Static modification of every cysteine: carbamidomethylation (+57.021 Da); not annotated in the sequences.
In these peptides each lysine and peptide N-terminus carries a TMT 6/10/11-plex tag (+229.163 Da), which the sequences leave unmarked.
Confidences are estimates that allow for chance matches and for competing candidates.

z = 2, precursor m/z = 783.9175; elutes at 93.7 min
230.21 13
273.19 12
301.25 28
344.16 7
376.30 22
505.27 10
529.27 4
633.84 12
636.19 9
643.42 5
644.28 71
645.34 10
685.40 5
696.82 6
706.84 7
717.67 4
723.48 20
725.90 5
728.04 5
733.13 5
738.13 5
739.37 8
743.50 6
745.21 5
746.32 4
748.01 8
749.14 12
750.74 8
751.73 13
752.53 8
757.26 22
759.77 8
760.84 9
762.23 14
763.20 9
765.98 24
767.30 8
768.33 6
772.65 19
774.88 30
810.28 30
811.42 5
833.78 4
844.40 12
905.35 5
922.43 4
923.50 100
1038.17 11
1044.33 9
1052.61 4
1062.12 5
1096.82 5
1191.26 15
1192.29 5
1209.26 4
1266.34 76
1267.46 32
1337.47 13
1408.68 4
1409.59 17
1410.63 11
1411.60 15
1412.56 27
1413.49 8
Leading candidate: APMDISSMEK - 0.99
Chemical formula: C61[13C]8H117N13[15N]2O21S2 | Explained intensity: 58% | From protein: Chromatin remodeling regulator CECR2 (CECR2, Q9BXF3) | Measured neutral mass: 1565.820 Da
Ions assigned:
230.21 13 unassigned
273.19 12 a1
301.25 28 b1
344.16 7 unassigned
376.30 22 y1
505.27 10 y2
529.27 4 b3
633.84 12 y9++
636.19 9 y3
643.42 5 unassigned
644.28 71 b4
645.34 10 b4 iso1
685.40 5 unassigned
696.82 6 unassigned
706.84 7 unassigned
717.67 4 unassigned
723.48 20 y4
725.90 5 unassigned
728.04 5 unassigned
733.13 5 unassigned
738.13 5 unassigned
739.37 8 b5-H2O
743.50 6 unassigned
745.21 5 unassigned
746.32 4 unassigned
748.01 8 unassigned
749.14 12 unassigned
750.74 8 unassigned
751.73 13 unassigned
752.53 8 unassigned
757.26 22 b5
759.77 8 unassigned
760.84 9 unassigned
762.23 14 unassigned
763.20 9 unassigned
765.98 24 unassigned
767.30 8 unassigned
768.33 6 unassigned
772.65 19 unassigned
774.88 30 parent-H2O++
810.28 30 y5
811.42 5 y5 iso1
833.78 4 unassigned
844.40 12 b6
905.35 5 y6-H2O
922.43 4 unassigned
923.50 100 y6
1038.17 11 unassigned
1044.33 9 b8-H2O
1052.61 4 unassigned
1062.12 5 unassigned
1096.82 5 unassigned
1191.26 15 unassigned
1192.29 5 unassigned
1209.26 4 unassigned
1266.34 76 y9
1267.46 32 y9 iso1
1337.47 13 unassigned
1408.68 4 unassigned
1409.59 17 unassigned
1410.63 11 unassigned
1411.60 15 unassigned
1412.56 27 unassigned
1413.49 8 unassigned

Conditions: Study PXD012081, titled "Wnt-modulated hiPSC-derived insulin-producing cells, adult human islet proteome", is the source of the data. The sample comes from Homo sapiens. Sample conditions: run type: fraction series; material: hiPSC-derived pancreatic endocrine cells and adult pancreatic islets (mixed in TMT pool); extract: basic pH reversed-phase peptide fraction. Proteins were cut into peptides with trypsin. The mass spectrometer used was Orbitrap Fusion, with CID as the fragmentation method. Expect fragment mass errors of up to 0.5 m/z.